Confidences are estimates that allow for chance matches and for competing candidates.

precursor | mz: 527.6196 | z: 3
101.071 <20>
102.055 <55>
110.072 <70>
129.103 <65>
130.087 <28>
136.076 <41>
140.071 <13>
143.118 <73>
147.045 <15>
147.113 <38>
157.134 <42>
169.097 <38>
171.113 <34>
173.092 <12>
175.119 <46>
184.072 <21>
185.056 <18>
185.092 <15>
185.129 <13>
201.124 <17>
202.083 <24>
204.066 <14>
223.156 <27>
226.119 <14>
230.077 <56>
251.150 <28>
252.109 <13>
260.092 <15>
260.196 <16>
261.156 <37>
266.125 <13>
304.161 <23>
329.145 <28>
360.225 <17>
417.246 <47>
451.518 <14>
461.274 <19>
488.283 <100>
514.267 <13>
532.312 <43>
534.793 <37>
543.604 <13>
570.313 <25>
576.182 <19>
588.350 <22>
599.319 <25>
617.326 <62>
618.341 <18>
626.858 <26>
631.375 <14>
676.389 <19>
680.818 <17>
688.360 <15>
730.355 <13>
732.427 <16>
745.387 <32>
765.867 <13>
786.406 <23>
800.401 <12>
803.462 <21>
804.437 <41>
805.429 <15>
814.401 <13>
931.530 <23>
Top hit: NDVLAHQATVATVNK 0.99
Mods: none | Calculated mass: 1579.8318 Da | Cleavages seen: 13 of 14 | Protein's organism: Mus musculus | Measured neutral mass: 1579.837 Da | Order not fixed by the main ion series: N1-D2
Fragment ions:
101.071 <20> "immonium Q"
102.055 <55> "?"
110.072 <70> "immonium H"
129.103 <65> "y1-18"
130.087 <28> "y1-17"
136.076 <41> "?"
140.071 <13> "?"
143.118 <73> "?"
147.045 <15> "?"
147.113 <38> "y1"
157.134 <42> "?"
169.097 <38> "?"
171.113 <34> "?"
173.092 <12> "?"
175.119 <46> "?"
184.072 <21> "?"
185.056 <18> "?"
185.092 <15> "?"
185.129 <13> "?"
201.124 <17> "?"
202.083 <24> "a2"
204.066 <14> "?"
223.156 <27> "?"
226.119 <14> "?"
230.077 <56> "b2"
251.150 <28> "?"
252.109 <13> "?"
260.092 <15> "?"
260.196 <16> "?"
261.156 <37> "y2"
266.125 <13> "?"
304.161 <23> "?"
329.145 <28> "b3"
360.225 <17> "y3"
417.246 <47> "?"
451.518 <14> "?"
461.274 <19> "y4"
488.283 <100> "?"
514.267 <13> "?"
532.312 <43> "y5"
534.793 <37> "y10^2"
543.604 <13> "?"
570.313 <25> "y11^2"
576.182 <19> "?"
588.350 <22> "?"
599.319 <25> "?"
617.326 <62> "?"
618.341 <18> "y12-17^2"
626.858 <26> "y12^2"
631.375 <14> "y6"
676.389 <19> "y13^2"
680.818 <17> "?"
688.360 <15> "?"
730.355 <13> "?"
732.427 <16> "y7"
745.387 <32> "?"
765.867 <13> "?"
786.406 <23> "?"
800.401 <12> "?"
803.462 <21> "y8"
804.437 <41> "?"
805.429 <15> "?"
814.401 <13> "?"
931.530 <23> "y9"

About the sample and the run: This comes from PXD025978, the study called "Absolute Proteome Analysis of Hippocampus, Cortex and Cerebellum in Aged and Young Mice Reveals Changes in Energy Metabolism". Sample origin: Mus musculus. Recorded for this sample: strain: C57BL/10J; extract: SDS lysate, MED FASP LysC and trypsin digest. The protease used was trypsin. Mass spectrometer Q Exactive HF, fragmentation HCD.